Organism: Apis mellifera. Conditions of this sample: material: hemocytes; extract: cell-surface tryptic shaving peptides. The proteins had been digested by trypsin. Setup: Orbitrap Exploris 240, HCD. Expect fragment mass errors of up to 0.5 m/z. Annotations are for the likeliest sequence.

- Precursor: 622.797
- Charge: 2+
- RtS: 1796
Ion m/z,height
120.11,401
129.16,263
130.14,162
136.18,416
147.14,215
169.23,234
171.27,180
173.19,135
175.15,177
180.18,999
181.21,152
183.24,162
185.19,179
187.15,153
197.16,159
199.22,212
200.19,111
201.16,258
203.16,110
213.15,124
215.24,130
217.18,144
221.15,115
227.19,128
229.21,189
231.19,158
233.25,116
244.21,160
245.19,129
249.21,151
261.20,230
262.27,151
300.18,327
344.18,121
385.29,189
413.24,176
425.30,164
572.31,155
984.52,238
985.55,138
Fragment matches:
120.11 imm F
129.16 y1-H2O
136.18 imm Y
147.14 y1
233.25 a2
244.21 y2-H2O
261.20 b2
425.30 y3
572.31 y4
984.52 y8
985.55 y8 isotope
Top hit: IM(ox)PSDIFYDK
Estimated confidence: 0.99
Matched intensity: 31%
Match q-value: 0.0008
Protein match: Hexamerin 70c (Hex70c, A0A8U1C2Y4)
Residues: 573-582
Protein's organism: Apis mellifera
Precursor neutral mass: 1243.579 Da
Stretches of unproven order: I1-M2, P3-I6, Y8-D9